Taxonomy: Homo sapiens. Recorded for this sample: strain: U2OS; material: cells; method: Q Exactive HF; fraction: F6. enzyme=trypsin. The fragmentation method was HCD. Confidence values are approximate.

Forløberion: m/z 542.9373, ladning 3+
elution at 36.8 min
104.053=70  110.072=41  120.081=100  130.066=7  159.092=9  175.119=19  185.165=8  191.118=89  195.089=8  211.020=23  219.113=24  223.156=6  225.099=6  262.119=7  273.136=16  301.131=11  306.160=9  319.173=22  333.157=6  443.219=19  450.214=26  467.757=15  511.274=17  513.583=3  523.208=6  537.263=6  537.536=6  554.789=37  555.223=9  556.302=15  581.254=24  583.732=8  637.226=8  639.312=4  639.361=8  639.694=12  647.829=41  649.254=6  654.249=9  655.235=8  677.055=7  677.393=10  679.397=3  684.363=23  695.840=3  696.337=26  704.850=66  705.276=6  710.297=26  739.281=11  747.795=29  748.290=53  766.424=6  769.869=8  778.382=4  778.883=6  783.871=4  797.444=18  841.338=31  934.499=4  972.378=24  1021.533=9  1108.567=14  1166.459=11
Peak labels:
y1	175.12
y2	306.16
y3	443.22
y4	556.30
y5	684.36
y6	797.44
y7	934.50
y7++	467.76
y8	1021.53
y8++	511.27
y9	1108.57
y9++	554.79
y10++	647.83
y11++	704.85
y12++	778.38
b2	219.11
b3	333.16
y10-NH3++	639.31
y11-H2O++	695.84
y11-NH3++	696.34
y12-NH3++	769.87
a2	191.12
precursor-NH3+++	537.26
int SH	225.10
int FN	262.12
int NW-CO	273.14
int NW	301.13
imm(M)	104.05
imm(H)	110.07
imm(F)	120.08
imm(W)	159.09
y12++ 13C	778.88
Peptide call: AFNWSSHLQIHMR
Estimated confidence: 99%
Molecular formula: C73H107N23O18S | Calculated mass: 1625.7885 Da | Share of listed intensity explained: 63% | Backbone bonds with an ion: 12 of 12 | From protein: Zinc finger protein 664 (ZNF664, Q8N3J9) | Location: 95-107 | Organism: Homo sapiens | Order not fixed by the main ion series: none